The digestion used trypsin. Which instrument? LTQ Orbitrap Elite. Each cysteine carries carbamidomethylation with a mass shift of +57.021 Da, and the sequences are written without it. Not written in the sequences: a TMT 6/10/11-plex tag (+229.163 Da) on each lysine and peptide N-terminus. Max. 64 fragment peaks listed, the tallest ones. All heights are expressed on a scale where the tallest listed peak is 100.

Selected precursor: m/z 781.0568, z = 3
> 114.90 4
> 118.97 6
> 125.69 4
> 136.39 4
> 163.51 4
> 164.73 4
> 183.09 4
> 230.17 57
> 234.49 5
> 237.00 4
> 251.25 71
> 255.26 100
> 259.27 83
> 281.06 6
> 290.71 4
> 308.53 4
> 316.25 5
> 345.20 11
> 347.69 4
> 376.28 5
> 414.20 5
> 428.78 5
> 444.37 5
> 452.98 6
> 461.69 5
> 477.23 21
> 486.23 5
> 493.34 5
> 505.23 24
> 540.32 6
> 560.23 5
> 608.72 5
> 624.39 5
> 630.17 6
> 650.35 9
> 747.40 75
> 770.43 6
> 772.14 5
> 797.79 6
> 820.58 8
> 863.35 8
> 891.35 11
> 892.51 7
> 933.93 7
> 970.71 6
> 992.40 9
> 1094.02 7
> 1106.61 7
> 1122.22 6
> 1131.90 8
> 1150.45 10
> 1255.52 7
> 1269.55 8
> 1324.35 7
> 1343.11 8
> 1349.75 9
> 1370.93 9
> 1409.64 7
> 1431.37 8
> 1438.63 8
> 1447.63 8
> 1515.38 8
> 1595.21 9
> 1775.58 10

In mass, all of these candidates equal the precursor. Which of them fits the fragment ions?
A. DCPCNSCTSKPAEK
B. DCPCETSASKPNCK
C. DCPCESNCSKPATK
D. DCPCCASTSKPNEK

Result: B, DCPCETSASKPNCK. Matched fragment ions of the b and y series: 3 for A, 9 for B, 4 for C and 3 for D.

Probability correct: 0.99
Annotated peaks: 230.17 = cleaved tag | 345.20 = b1 | 376.28 = y1 | 477.23 = a2 | 505.23 = b2 | 650.35 = y3 | 747.40 = y4 | 863.35 = a5 | 891.35 = b5 | 992.40 = b6 | 1150.45 = b8 | 1349.75 = y8